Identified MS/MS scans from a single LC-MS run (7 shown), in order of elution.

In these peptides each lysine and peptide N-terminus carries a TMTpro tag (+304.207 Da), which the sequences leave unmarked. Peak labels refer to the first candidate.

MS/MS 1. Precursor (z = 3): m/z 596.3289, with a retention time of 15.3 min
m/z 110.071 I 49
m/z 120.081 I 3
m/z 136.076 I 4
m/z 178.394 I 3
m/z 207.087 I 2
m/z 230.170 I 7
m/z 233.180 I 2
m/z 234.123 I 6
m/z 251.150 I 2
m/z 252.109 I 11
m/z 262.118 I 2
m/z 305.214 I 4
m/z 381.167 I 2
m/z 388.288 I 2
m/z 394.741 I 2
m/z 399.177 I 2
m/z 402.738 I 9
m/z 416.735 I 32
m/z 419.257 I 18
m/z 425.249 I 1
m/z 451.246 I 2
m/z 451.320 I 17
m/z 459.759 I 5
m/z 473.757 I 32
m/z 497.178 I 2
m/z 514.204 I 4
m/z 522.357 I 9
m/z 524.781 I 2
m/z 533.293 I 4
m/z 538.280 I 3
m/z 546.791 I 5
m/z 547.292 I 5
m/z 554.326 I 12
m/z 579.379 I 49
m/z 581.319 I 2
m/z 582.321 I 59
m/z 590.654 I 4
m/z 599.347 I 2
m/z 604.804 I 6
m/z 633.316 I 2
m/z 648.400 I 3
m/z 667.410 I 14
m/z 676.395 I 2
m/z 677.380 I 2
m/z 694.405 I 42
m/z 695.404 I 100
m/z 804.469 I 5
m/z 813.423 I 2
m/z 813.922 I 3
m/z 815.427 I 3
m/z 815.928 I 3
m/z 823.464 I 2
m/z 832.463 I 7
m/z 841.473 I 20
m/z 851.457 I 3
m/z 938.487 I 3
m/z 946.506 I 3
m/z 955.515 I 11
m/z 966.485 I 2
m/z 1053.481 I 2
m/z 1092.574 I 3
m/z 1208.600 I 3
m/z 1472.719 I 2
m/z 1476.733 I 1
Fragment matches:
| m/z | ion |
|---|---|
| 110.071 | H immonium |
| 120.081 | F immonium |
| 136.076 | Y immonium |
| 234.123 | internal NF-CO |
| 251.150 | internal LH |
| 252.109 | internal HN |
| 262.118 | internal NF |
| 305.214 | intact tag |
| 399.177 | internal HNF |
| 416.735 | b4++ |
| 419.257 | b1+ |
| 451.320 | y1+ |
| 473.757 | b5++ |
| 514.204 | internal HNFN(deam) |
| 522.357 | y2+ |
| 546.791 | y7++ |
| 547.292 | b6++ |
| 554.326 | a2+ |
| 579.379 | y3+ |
| 582.321 | b2+ |
| 590.654 | prec-NH3+++ |
| 604.804 | b7++ |
| 633.316 | b8++ |
| 667.410 | a3+ |
| 676.395 | y4-H2O+ |
| 677.380 | y4-NH3+ |
| 694.405 | y4+ |
| 695.404 | b3+ |
| 804.469 | a4+ |
| 832.463 | b4+ |
| 841.473 | y5+ |
| 938.487 | y6-NH3+ |
| 946.506 | b5+ |
| 955.515 | y6+ |
| 1092.574 | y7+ |
| 1208.600 | b7+ |
Ranked matches:
  NYLHNFN(deam)GAK [very high]
Chemical formula: C69[13C]14H125N17[15N]4O22 | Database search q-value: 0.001 | Protein: Large ribosomal subunit protein bL9m (MRPL50, P53724) | Neutral mass: 1785.965 Da

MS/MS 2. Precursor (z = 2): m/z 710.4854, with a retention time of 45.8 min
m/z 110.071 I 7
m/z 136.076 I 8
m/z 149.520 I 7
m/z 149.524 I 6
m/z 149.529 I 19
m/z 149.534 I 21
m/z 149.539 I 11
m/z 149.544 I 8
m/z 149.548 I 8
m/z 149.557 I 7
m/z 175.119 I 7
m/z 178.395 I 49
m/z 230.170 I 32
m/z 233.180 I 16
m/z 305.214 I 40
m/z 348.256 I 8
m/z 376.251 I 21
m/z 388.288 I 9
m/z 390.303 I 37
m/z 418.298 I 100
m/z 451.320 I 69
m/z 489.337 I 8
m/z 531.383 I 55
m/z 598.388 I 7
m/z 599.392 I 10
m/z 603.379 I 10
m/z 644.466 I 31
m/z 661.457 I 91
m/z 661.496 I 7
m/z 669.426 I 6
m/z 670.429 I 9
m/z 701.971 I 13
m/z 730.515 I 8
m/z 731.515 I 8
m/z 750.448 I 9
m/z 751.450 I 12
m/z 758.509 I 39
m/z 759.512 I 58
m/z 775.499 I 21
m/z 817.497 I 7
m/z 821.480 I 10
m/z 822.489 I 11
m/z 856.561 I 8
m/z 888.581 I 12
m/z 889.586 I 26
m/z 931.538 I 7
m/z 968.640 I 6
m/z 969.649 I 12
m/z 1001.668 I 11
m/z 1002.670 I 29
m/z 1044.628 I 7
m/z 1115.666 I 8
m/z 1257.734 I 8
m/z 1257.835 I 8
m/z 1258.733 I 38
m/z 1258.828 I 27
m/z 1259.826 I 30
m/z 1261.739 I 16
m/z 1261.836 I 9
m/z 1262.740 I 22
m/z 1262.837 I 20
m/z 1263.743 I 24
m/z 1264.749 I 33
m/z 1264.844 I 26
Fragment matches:
| m/z | ion |
|---|---|
| 305.214 | intact tag |
| 390.303 | a1+ |
| 418.298 | b1+ |
| 451.320 | y1+ |
| 531.383 | b2+ |
| 644.466 | b3+ |
| 661.457 | y3+ |
| 730.515 | a4+ |
| 731.515 | a4+ isotope |
| 758.509 | b4+ |
| 759.512 | b4+ isotope |
| 775.499 | y4+ |
| 888.581 | y5+ |
| 889.586 | y5+ isotope |
| 968.640 | b6+ |
| 969.649 | b6+ isotope |
| 1001.668 | y6+ |
| 1002.670 | y6+ isotope |
Ranked matches:
  IILNPIK with an M+1 precursor [high]
Chemical formula: C55[13C]14H121N11[15N]4O15 | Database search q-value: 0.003 | Protein: Small ribosomal subunit protein bS21m (MRP21, P38175) | Neutral mass: 1418.956 Da (M+1 peak)

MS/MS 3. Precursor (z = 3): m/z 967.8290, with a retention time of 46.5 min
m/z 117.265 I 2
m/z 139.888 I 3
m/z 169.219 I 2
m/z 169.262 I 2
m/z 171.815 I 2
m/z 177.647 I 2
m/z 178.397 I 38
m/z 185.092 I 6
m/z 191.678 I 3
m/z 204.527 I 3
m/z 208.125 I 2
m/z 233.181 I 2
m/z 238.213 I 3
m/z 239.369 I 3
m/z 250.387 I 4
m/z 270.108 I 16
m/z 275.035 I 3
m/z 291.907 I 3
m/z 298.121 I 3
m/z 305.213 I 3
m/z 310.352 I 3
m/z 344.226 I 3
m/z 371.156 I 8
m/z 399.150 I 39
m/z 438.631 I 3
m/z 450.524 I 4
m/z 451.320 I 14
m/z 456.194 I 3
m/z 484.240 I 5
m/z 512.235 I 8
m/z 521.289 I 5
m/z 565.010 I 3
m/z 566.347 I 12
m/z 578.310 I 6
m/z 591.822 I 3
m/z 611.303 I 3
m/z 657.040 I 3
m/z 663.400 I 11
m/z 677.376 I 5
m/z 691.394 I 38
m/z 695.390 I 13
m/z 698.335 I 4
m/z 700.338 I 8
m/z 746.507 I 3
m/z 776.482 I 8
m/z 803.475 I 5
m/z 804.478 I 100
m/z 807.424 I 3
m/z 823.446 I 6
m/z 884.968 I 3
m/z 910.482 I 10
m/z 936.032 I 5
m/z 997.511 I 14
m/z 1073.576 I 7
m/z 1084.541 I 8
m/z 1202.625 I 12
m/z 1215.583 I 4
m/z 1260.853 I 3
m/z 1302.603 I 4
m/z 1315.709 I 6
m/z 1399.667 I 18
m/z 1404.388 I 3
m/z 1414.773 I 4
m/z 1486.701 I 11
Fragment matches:
| m/z | ion |
|---|---|
| 185.092 | internal SP |
| 270.108 | internal PGD |
| 305.213 | intact tag |
| 399.150 | internal PGDE |
| 451.320 | y1+ |
| 512.235 | internal PGDEL |
| 521.289 | b2+ |
| 566.347 | y2+ |
| 578.310 | b3+ |
| 611.303 | internal PGDELV |
| 663.400 | a4+ |
| 677.376 | y3-H2O+ |
| 691.394 | b4+ |
| 695.390 | y3+ |
| 700.338 | y10++ |
| 776.482 | a5+ |
| 804.478 | b5+ |
| 823.446 | y4+ |
| 910.482 | y5+ |
| 997.511 | y6+ |
| 1073.576 | b8+ |
| 1084.541 | y7+ |
| 1202.625 | b9+ |
| 1215.583 | y8+ |
| 1315.709 | b10+ |
| 1399.667 | y10+ |
| 1414.773 | b11+ |
| 1486.701 | y11+ |
Ranked matches:
  SEGLLPGDELVSPSMSSSQEDK with an M+1 precursor [very high]
Chemical formula: C110[13C]14H204N26[15N]4O46S | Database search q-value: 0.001 | Protein: Serine/threonine-protein phosphatase 4 regulatory subunit 2 (PSY4, P38193) | Neutral mass: 2900.465 Da (M+1 peak)

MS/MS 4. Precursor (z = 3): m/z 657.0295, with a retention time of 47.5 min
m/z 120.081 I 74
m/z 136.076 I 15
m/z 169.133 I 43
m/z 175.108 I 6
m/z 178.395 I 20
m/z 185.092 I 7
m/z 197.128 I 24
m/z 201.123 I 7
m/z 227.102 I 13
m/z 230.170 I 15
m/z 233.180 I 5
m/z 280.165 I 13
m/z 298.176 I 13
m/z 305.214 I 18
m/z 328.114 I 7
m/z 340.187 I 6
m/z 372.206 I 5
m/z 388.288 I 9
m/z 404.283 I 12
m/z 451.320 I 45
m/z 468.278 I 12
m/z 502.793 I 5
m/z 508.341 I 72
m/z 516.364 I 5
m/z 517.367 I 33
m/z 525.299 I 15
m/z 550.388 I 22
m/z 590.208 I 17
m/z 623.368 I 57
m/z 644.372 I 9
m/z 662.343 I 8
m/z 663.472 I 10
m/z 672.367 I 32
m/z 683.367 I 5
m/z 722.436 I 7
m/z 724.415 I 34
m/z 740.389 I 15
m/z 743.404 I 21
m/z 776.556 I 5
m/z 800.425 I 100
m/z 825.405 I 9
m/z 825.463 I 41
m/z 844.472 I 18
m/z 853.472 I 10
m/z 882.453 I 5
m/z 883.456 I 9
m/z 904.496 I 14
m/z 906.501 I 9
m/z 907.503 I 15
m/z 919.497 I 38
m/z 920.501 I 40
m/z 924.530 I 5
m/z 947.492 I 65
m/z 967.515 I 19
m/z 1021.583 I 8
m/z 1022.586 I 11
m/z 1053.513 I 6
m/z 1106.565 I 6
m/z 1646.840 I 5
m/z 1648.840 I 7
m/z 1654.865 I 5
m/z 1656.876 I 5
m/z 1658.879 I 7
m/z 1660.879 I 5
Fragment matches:
| m/z | ion |
|---|---|
| 120.081 | F immonium |
| 136.076 | Y immonium |
| 169.133 | internal PV-CO |
| 197.128 | internal PV |
| 201.123 | internal VT |
| 280.165 | internal PVT-H2O |
| 298.176 | internal PVT |
| 305.214 | intact tag |
| 451.320 | y1+ |
| 468.278 | b1+ |
| 508.341 | y2+ |
| 525.299 | b2+ |
| 623.368 | y3+ |
| 644.372 | a3+ |
| 672.367 | b3+ |
| 724.415 | y4+ |
| 743.404 | b4+ |
| 800.425 | b5+ |
| 825.463 | y5+ |
| 907.503 | y6-NH3+ |
| 919.497 | a6+ |
| 920.501 | a6+ isotope |
| 924.530 | y6+ |
| 947.492 | b6+ |
| 1021.583 | y7+ |
| 1022.586 | y7+ isotope |
Ranked matches:
  YGFAGFPVTTDGK with an M+1 precursor [very high]
Chemical formula: C80[13C]14H140N16[15N]4O25 | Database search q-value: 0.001 | Protein: Inosine-5'-monophosphate dehydrogenase 2 (IMD2, P38697) | Neutral mass: 1968.067 Da (M+1 peak)

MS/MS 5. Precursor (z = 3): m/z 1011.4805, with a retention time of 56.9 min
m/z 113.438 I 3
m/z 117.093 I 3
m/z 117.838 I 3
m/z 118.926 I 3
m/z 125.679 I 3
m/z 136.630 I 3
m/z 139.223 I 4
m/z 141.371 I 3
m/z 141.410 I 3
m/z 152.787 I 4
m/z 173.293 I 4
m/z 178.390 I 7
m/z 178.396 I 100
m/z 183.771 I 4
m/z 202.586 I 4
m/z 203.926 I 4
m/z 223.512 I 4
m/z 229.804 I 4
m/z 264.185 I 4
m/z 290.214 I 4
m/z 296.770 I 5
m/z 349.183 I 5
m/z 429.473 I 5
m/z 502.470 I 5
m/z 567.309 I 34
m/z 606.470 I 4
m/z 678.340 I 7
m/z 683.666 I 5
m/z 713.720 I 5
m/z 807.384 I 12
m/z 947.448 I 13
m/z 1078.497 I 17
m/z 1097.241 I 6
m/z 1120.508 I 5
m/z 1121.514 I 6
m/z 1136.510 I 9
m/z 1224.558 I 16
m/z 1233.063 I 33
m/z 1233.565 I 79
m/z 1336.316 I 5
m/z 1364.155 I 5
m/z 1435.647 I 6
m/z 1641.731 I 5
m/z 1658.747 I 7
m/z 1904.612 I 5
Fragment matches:
| m/z | ion |
|---|---|
| 349.183 | y3+ |
| 567.309 | b2+ |
| 678.340 | y6+ |
| 807.384 | y7+ |
| 947.448 | y16++ |
| 1078.497 | y18++ |
| 1120.508 | y10+ |
| 1121.514 | y10+ isotope |
| 1224.558 | y21-NH3++ |
| 1233.063 | y21++ |
| 1233.565 | y21++ isotope |
Ranked matches:
  FDPPDFDENNLFRPTDEISESSR with an M+1 precursor [high]
Chemical formula: C126[13C]7H196N32[15N]2O47 | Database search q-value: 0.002 | Protein: DNA repair and recombination protein RAD52 (RAD52, P06778) | Neutral mass: 3031.420 Da (M+1 peak)

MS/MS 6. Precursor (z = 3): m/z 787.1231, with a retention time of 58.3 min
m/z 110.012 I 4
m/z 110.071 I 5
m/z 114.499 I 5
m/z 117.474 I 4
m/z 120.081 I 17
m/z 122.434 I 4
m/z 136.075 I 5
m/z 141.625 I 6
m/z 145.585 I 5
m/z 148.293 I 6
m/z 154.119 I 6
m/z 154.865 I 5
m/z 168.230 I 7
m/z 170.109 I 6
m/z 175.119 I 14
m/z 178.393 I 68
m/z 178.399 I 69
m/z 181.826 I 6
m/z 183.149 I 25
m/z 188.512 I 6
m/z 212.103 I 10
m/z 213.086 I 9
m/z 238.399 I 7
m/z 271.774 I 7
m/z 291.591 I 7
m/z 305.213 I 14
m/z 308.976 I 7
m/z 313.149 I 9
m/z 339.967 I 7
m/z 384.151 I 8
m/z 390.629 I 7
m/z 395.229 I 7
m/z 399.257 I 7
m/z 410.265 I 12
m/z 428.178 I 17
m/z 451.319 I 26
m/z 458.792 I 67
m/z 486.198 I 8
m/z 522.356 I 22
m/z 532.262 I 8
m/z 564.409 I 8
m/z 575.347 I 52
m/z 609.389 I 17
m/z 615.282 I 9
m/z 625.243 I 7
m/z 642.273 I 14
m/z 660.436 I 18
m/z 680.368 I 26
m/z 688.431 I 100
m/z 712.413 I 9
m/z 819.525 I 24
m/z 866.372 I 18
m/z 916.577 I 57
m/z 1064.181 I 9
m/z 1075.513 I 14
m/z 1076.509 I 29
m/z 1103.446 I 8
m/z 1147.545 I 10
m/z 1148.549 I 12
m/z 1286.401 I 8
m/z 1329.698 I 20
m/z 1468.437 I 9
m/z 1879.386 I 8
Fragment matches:
| m/z | ion |
|---|---|
| 305.213 | intact tag |
| 313.149 | internal PNT |
| 395.229 | internal PPLS |
| 410.265 | y5++ |
| 428.178 | internal PNTD |
| 451.319 | y1+ |
| 458.792 | y6++ |
| 522.356 | y2+ |
| 575.347 | b3+ |
| 609.389 | y3+ |
| 642.273 | internal PNTDVD |
| 660.436 | a4+ |
| 688.431 | b4+ |
| 819.525 | y5+ |
| 916.577 | y6+ |
| 1329.698 | b10+ |
Ranked matches:
  GVNLPNTDVDLPPLSAK with an M+1 precursor [very high]
Chemical formula: C93[13C]14H178N22[15N]4O32 | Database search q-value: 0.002 | Protein: Pyruvate kinase 2 (PYK2, P52489) | Neutral mass: 2358.347 Da (M+1 peak)

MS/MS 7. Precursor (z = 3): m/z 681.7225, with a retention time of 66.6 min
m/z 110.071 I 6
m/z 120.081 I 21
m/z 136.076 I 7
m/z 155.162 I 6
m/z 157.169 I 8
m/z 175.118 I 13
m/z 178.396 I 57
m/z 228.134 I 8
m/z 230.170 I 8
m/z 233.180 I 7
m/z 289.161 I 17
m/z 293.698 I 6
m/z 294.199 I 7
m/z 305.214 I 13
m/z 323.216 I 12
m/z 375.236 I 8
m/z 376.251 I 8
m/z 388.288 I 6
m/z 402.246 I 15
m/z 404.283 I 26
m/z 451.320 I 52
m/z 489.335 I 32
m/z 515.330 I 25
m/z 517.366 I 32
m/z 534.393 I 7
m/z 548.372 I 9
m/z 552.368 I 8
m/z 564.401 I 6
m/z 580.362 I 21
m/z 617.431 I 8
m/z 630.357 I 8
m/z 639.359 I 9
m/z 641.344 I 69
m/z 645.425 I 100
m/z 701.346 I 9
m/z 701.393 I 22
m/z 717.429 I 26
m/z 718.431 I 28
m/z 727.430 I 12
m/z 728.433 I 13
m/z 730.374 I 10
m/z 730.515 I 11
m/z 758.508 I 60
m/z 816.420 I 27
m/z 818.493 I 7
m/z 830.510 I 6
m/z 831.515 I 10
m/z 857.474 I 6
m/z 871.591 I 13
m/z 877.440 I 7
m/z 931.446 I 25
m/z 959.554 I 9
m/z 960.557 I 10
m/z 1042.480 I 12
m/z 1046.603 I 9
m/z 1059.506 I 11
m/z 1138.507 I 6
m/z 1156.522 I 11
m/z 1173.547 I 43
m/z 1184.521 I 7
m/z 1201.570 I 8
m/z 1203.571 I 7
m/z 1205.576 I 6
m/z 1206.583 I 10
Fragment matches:
| m/z | ion |
|---|---|
| 120.081 | F immonium |
| 305.214 | intact tag |
| 376.251 | b1+ |
| 451.320 | y1+ |
| 489.335 | b2+ |
| 580.362 | y2+ |
| 717.429 | b4+ |
| 718.431 | b4+ isotope |
| 727.430 | y3+ |
| 728.433 | y3+ isotope |
| 830.510 | b5+ |
| 831.515 | b5+ isotope |
| 959.554 | b6+ |
| 960.557 | b6+ isotope |
Ranked matches:
  ALPMLEQVEFEK with an M+1 precursor [very high]
Chemical formula: C81[13C]14H154N16[15N]4O26S | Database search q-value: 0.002 | Protein: Mediator of RNA polymerase II transcription subunit 4 (MED4, Q12343) | Neutral mass: 2042.146 Da (M+1 peak)

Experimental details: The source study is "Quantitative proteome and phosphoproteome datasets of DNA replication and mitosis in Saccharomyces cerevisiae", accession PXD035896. The sample was taken from Saccharomyces cerevisiae. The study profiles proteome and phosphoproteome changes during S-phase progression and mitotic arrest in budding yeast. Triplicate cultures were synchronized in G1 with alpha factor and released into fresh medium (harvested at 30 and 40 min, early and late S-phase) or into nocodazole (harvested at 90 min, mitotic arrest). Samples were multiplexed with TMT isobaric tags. Sample conditions: strain: W303; material: cells; genotype: wild type; medium: YEPD (yeast extract, peptone, glucose); method: TMT isobaric labelling. Protease for the digest: trypsin. Frag. method: HCD.